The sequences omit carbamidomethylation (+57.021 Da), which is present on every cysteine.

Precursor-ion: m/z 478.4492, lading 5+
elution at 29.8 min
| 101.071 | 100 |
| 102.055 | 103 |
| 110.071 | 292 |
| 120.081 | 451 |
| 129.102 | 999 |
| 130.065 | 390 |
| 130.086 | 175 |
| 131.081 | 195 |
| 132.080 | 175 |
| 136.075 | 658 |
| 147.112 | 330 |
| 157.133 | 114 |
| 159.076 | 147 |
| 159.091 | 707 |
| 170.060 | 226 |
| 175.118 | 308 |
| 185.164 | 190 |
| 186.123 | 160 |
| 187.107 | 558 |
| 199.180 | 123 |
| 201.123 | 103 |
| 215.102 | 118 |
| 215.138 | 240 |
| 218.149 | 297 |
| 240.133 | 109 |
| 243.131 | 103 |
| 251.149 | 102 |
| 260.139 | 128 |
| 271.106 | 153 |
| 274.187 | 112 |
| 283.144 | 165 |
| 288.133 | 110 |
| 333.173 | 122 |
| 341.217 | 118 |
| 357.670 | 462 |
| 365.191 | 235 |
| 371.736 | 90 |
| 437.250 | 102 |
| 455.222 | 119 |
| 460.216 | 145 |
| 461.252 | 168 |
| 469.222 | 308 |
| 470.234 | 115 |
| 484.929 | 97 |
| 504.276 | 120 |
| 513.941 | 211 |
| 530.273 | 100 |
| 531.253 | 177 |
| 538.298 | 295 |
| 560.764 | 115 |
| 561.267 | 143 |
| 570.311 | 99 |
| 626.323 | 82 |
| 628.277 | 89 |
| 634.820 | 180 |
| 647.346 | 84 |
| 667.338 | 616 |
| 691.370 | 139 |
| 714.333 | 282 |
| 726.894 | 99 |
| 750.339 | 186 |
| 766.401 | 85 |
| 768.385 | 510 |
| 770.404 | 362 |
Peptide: GKFNTSDVSAIEKNKEGLHN(deam)AK
Probability correct: 80%
Other candidates: GKFNTSDVSAIEKN(deam)KEGLHNAK - 5%
Positional isomers that this scan does not fully resolve.
Organism: Homo sapiens
Measured neutral mass: 2387.210 Da
Labelled peaks (first sequence): imm. E (102.055); imm. H (110.071); imm. F (120.081); y1-18 (129.102); y1-17 (130.086); y1 (147.112); b2 (186.123); y2-17 (201.123); y2 (218.149); y3 (333.173); y12^3 (461.252); y4 (470.234); y13^3 (484.929); y14^3 (513.941); b5-18 (530.273); b5-17 (531.253); y10^2 (570.311); y11-17^2 (626.323); y12^2 (691.370); y13^2 (726.894); b7 (750.339); y14^2 (770.404)

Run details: In terms of species, the sample is from Homo sapiens. Sample details: material: ejaculated spermatozoa. The protease here was trypsin. Fragmentation method: HCD.